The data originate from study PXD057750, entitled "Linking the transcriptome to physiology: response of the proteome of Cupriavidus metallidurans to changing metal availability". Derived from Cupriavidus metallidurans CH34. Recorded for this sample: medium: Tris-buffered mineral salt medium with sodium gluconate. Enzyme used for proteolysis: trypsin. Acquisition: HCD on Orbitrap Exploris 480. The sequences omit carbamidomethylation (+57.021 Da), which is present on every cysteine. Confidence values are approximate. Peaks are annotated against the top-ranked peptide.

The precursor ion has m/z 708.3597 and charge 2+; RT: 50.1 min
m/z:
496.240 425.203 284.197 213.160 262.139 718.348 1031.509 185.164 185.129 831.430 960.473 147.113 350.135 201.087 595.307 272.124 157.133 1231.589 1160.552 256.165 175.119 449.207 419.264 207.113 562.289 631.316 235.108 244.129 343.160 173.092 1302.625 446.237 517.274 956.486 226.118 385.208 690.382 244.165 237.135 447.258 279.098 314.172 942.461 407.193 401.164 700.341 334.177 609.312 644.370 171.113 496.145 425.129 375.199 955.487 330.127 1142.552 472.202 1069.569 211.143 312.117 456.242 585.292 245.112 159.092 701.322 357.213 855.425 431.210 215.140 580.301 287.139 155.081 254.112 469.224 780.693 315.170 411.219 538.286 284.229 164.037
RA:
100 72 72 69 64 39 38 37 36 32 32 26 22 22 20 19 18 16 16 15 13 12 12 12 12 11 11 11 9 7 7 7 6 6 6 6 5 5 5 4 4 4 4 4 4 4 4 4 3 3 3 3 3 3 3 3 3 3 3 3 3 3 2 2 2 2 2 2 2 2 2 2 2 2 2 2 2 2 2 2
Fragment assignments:
ion	m/z
y1 +R	175.12
y3 +AE	375.20
y4 +A	446.24
y5 +A	517.27
y6 +N	631.32
y7 +S	718.35
y8 +L	831.43
y9 +E	960.47
y10 +A	1031.51
y11 +E	1160.55
y12 +A	1231.59
y13 +A	1302.63
b2 +IA	185.13
b3 +A	256.17
b4 +E	385.21
b5 +A	456.24
b6 +E	585.29
y7-H2O	700.34
y7-NH3	701.32
y9-H2O	942.46
y11-H2O	1142.55
a2	157.13
a4	357.21
int AAE-H2O	254.11
int AAE	272.12
int EAE-H2O	312.12
int AEL	314.17
int EAE	330.13
int AAEA	343.16
int AEAE	401.16
Match: IAAEAELSNAAAER [almost certain, 99%]
PTMs: none | Molecular formula: C58H98N18O23 | Theoretical neutral mass: 1414.7052 Da | Backbone bonds with an ion: 12 of 13 | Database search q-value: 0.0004 | Source protein: Histone-like bacterial DNA-binding protein (hupB, Q1LE15) | Measured neutral mass: 1414.705 Da | Peptide ends: one end was not made by the enzyme | Residues whose order the peaks leave open: A12-E13